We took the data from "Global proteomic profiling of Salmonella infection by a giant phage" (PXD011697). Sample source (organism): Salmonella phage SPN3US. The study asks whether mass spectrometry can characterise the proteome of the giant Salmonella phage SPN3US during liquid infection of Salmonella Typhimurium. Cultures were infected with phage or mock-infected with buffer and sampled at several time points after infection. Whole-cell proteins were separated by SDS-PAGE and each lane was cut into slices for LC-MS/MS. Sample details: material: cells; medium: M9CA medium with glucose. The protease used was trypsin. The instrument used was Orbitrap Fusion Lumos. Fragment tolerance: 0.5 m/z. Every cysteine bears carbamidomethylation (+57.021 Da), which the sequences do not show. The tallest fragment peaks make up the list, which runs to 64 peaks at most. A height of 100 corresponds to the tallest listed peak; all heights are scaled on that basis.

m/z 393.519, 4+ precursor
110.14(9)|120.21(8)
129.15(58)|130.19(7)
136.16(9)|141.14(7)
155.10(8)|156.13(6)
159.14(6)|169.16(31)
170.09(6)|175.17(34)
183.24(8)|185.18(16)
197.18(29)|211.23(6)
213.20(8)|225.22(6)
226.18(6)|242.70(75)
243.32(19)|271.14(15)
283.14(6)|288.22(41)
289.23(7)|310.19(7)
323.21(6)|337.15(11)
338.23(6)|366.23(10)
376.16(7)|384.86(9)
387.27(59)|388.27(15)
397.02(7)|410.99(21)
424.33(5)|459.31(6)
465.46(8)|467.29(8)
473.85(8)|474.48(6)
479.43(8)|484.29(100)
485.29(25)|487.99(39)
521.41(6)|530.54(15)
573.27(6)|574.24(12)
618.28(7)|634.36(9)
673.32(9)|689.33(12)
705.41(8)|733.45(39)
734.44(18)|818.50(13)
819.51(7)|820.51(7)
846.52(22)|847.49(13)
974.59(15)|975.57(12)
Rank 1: KIVIRPLPGLPVIR
Posterior probability: 0.99
Close rivals: none close
Chemical formula: C75H135N21O15 | Matched intensity: 46% | Bond coverage: 7 of 13 | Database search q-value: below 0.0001 | Stretches of unproven order: K1-L7
Peak annotations: 175.17 y1, 225.22 b2-NH3, 242.70 y4²⁺, 271.14 y2-NH3, 288.22 y2, 323.21 b3-H2O, 376.16 y7²⁺, 387.27 y3, 388.27 y3 M+1, 410.99 b7²⁺, 459.31 b8²⁺, 467.29 y4-NH3, 484.29 y4, 485.29 y4 M+1, 487.99 b9²⁺, 820.51 b7, 974.59 b9